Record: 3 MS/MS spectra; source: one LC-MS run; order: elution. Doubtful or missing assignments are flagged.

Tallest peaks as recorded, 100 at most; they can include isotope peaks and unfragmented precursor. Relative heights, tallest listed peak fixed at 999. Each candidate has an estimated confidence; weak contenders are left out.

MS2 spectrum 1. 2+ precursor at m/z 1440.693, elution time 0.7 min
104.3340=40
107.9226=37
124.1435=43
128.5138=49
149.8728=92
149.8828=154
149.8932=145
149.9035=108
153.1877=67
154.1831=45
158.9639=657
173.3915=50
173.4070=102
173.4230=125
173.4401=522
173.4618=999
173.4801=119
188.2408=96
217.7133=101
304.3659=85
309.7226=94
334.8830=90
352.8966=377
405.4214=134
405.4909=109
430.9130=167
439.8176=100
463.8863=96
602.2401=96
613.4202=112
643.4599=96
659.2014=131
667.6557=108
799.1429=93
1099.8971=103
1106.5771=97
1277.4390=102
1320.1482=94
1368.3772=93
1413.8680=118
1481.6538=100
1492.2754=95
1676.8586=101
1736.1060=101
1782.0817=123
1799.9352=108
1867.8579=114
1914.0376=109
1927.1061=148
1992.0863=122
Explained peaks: none made
Candidates: not identified

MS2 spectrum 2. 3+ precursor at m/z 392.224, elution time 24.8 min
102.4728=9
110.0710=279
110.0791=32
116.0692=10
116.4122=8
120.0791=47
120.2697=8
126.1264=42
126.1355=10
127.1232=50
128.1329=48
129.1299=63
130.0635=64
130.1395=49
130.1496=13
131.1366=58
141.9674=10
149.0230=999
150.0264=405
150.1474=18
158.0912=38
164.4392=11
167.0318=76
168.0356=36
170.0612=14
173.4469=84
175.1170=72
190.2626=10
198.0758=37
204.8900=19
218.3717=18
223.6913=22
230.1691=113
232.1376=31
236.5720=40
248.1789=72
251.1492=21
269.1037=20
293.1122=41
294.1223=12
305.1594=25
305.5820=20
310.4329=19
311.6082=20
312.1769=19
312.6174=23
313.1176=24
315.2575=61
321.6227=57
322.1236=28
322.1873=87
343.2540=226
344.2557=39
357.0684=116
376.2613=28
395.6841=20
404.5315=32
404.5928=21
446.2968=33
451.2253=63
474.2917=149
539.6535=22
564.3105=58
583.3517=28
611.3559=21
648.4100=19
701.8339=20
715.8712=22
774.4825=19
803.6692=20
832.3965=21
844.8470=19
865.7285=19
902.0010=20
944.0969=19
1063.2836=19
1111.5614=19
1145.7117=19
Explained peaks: 175.1170 [y1] | 322.1873 [y2] | 451.2253 [y3] | 564.3105 [y4] | 832.3965 [y6] | 343.2540 [b1] | 474.2917 [b2] | 611.3559 [b3] | 158.0912 [y1-NH3] | 305.1594 [y2-NH3] | 315.2575 [a1] | 446.2968 [a2] | 583.3517 [a3] | 110.0710 [immonium H] | 120.0791 [immonium F] | 230.1691 [intact tag] | 126.1264 [reporter] | 126.1355 [reporter] | 127.1232 [reporter] | 128.1329 [reporter] | 129.1299 [reporter] | 130.1395 [reporter] | 131.1366 [reporter] | 344.2557 [b1 13C]
Candidates:
#1 [+229.1629]-LMHLEFR (fairly high)

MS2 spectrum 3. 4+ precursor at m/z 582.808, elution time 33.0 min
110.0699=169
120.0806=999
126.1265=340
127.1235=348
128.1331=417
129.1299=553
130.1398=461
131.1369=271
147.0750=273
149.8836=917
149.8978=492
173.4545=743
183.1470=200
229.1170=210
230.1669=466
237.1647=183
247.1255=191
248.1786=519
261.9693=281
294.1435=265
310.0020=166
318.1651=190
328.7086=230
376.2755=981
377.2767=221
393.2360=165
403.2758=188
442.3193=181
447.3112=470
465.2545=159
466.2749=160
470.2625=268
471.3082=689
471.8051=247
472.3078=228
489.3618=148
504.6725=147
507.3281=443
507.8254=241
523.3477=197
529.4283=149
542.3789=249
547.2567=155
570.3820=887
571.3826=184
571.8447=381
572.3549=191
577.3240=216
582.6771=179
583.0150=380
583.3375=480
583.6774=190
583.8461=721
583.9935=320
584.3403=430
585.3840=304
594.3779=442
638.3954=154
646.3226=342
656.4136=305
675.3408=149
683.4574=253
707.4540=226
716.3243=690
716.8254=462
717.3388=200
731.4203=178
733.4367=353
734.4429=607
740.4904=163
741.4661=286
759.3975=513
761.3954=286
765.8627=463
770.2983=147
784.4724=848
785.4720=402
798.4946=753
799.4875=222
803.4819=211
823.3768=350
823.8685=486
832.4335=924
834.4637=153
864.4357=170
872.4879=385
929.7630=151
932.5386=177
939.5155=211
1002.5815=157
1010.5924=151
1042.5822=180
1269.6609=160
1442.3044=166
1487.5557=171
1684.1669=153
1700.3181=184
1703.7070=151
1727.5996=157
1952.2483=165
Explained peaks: none made
Candidates: no reliable match

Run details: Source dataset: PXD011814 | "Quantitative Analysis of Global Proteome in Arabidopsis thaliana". Sample species: Arabidopsis thaliana. Cleavage enzyme: trypsin. Instrument: Q Exactive, HCD.